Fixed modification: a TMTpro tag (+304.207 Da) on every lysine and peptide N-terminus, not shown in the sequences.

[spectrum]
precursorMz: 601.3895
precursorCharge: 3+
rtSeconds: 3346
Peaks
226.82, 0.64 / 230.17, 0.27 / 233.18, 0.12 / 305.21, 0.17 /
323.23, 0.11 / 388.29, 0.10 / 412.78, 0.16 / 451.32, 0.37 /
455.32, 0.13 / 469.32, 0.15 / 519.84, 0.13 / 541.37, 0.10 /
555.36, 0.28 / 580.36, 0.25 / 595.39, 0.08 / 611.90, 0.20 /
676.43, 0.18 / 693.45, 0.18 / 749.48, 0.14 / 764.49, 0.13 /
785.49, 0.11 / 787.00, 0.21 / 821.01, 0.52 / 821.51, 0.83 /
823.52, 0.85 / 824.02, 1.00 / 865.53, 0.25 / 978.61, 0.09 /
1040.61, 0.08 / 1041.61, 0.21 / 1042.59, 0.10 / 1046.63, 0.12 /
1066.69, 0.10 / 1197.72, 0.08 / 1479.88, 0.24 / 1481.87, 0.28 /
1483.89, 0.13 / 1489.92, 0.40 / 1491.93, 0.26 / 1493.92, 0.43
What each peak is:
mz,ion
451.32,y1 +K
580.36,y2 +E
693.45,y3 +I
764.49,y4 +A
865.53,y5 +T
978.61,y6 +I
412.78,b2++ +SK
469.32,b3++ +I
519.84,b4++ +T
555.36,b5++ +A
611.90,b6++ +I
676.43,b7++ +E
595.39,prec-H2O+++
305.21,whole tag
Possible identities:
1) SKITAIEK: 99%
Formula: C63[13C]21H147N13[15N]6O22; Theoretical neutral mass: 1801.1495 Da; Intensity explained: 26%; Backbone bonds with an ion: 6 of 7; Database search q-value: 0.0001; Taxon: Bdellovibrio bacteriovorus; Measured neutral mass: 1801.147 Da

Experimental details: Sample origin: Bdellovibrio bacteriovorus HD100. Experimental condition: strain: HD100 and K-12 MG1655; material: cell pellet; genotype: wild type; medium: Ca/HEPES buffer. Digest: trypsin. Instrument of acquisition: Orbitrap Fusion Lumos.